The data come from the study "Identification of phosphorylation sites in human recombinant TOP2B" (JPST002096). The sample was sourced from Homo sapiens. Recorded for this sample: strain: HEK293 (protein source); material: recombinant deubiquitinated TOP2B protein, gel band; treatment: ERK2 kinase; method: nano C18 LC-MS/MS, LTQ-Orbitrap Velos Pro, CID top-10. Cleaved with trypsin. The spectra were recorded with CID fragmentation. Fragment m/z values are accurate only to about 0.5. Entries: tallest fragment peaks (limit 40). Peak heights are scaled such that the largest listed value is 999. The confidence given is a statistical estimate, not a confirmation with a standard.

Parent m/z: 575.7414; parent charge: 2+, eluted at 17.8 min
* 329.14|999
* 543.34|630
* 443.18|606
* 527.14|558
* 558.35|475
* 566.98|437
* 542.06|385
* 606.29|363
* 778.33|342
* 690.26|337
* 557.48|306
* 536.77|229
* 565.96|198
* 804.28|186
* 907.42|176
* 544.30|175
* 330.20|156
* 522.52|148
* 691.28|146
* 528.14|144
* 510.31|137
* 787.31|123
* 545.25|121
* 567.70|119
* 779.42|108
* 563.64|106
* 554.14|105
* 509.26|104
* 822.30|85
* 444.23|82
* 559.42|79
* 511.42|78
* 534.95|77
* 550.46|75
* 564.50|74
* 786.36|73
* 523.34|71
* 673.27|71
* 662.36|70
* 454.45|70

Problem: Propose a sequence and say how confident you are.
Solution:
1. ENEGDYNPGR: 0.99

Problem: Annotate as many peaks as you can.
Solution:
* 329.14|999 y3
* 543.34|630 ?
* 443.18|606 y4
* 527.14|558 b5-18
* 558.35|475 ?
* 566.98|437 precursor-18^2+
* 542.06|385 ?
* 606.29|363 y5
* 778.33|342 y7
* 690.26|337 b6-18
* 557.48|306 ?
* 536.77|229 ?
* 565.96|198 ?
* 804.28|186 b7-18
* 907.42|176 y8
* 544.30|175 ?
* 330.20|156 ?
* 522.52|148 ?
* 691.28|146 b6-18 isotope
* 528.14|144 ?
* 510.31|137 ?
* 787.31|123 ?
* 545.25|121 ?
* 567.70|119 ?
* 779.42|108 y7 isotope
* 563.64|106 ?
* 554.14|105 ?
* 509.26|104 ?
* 822.30|85 b7
* 444.23|82 y4 isotope
* 559.42|79 ?
* 511.42|78 ?
* 534.95|77 ?
* 550.46|75 ?
* 564.50|74 ?
* 786.36|73 ?
* 523.34|71 ?
* 673.27|71 ?
* 662.36|70 ?
* 454.45|70 y8^2+